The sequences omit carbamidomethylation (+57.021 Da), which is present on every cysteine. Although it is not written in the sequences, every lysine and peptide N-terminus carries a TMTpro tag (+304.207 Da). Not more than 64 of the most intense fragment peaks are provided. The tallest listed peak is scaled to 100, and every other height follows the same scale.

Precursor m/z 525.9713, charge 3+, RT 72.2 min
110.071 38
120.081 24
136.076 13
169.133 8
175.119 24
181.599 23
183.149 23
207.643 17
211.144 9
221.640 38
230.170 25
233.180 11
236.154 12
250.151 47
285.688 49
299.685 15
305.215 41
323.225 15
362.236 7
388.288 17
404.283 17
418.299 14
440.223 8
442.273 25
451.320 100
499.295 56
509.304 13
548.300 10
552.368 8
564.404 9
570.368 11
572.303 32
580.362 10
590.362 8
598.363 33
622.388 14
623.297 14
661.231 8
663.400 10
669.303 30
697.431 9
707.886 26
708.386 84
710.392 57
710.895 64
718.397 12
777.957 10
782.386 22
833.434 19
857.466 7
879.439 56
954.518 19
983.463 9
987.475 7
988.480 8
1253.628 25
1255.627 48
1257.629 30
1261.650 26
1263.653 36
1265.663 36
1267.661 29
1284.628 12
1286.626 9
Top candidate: GFLPPASEK with a sodium ion in place of a proton (+21.982 Da) (unlocalised)
Confidence: 40%
Runners-up: nothing close
Observed mass: 1574.892 Da
Peak labels:
F immonium	120.081
whole tag	305.215
b1	362.236
y1	451.320
b2	509.304
b3	622.388
y5	857.466
y6	954.518

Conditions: The analysed material came from Mus musculus. Conditions of this sample: material: liver; mixed channels: liver from 8 mouse strains (129S1/SvImJ, A/J, C57BL/6J, CAST/EiJ, NOD/ShiLtJ, NZO/HlLtJ, PWK/PhJ, WSB/EiJ). The proteins underwent trypsin digestion. Data were collected with HCD fragmentation on Orbitrap Eclipse.